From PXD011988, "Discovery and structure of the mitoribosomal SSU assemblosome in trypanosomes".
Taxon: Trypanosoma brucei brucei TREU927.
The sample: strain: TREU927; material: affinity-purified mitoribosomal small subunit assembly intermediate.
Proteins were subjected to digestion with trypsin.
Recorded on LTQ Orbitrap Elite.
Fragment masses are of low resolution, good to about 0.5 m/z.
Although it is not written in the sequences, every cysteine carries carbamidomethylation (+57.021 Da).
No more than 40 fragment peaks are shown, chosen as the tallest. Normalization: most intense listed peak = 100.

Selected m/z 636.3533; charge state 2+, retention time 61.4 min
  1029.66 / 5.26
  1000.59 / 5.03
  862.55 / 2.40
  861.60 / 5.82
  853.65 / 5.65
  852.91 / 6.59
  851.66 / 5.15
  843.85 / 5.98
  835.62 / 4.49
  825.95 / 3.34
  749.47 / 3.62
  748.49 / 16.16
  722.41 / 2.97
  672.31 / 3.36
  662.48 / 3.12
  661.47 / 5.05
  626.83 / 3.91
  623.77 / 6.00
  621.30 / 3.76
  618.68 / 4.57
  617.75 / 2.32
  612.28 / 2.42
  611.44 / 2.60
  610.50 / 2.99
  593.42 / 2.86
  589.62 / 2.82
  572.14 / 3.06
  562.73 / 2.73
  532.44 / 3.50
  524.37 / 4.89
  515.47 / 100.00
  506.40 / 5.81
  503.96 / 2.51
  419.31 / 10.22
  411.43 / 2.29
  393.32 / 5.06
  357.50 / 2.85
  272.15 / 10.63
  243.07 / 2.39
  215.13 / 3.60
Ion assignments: 272.15 = y2 +PR, 419.31 = y3 +F, 532.44 = y4 +I, 661.47 = y5 +E, 748.49 = y6 +S, 861.60 = y7 +L, 1029.66 = y9 +PA, 515.47 = y9++, 243.07 = b2 +EL, 411.43 = b4 +PA, 524.37 = b5 +L, 611.44 = b6 +S, 853.65 = b8 +EI, 1000.59 = b9 +F, 393.32 = b4-H2O, 506.40 = b5-H2O, 593.42 = b6-H2O, 722.41 = b7-H2O, 835.62 = b8-H2O, 215.13 = a2, 749.47 = y6 isotope, 862.55 = y7 isotope
Candidate: ELPALSEIFPR (confidence 99%)
PTMs: none
Matched intensity: 76%
Bonds covered: 7 of 10
Protein: REH2-associated factor 2 (H2F2, Q584U2)
Location: 29-39
Organism: Trypanosoma brucei